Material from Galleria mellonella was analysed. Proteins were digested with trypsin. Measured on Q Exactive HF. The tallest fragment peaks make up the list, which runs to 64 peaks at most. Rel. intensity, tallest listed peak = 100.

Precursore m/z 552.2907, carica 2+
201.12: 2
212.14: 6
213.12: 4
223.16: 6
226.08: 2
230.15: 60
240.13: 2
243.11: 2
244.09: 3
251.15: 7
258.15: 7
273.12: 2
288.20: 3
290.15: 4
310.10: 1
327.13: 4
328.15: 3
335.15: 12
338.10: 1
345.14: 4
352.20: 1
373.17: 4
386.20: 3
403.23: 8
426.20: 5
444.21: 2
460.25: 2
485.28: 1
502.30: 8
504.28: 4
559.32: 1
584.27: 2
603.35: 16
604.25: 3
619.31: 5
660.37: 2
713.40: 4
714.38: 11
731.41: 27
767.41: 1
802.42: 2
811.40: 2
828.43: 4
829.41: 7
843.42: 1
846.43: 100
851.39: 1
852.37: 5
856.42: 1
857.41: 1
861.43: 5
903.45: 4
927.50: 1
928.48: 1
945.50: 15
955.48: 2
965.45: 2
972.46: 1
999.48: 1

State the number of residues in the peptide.
Its length is 9 residues.

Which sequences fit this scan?
[+57.0215]-TVDQTVLDR
Chance of being right: 0.85
Lower-ranked matches: none

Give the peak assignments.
[(201.12, "int. TV"), (230.15, "a2+"), (240.13, "b2-H2O+"), (244.09, "int. DQ"), (258.15, "b2+"), (273.12, "y2-NH3+"), (290.15, "y2+"), (327.13, "int. DQT-H2O"), (345.14, "int. DQT"), (373.17, "b3+"), (386.20, "y3-NH3+"), (403.23, "y3+"), (444.21, "int. VDQT"), (485.28, "y4-NH3+"), (502.30, "y4+"), (584.27, "b5-H2O+"), (603.35, "y5+"), (713.40, "y6-H2O+"), (714.38, "y6-NH3+"), (731.41, "y6+"), (828.43, "y7-H2O+"), (829.41, "y7-NH3+"), (846.43, "y7+"), (927.50, "y8-H2O+"), (928.48, "y8-NH3+"), (945.50, "y8+")]

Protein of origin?
Acidic juvenile hormone-suppressible protein 1 (LOC113516266, A0ABM3N002), residues 27 to 35; the same sequence is also encoded elsewhere (other genes: 2).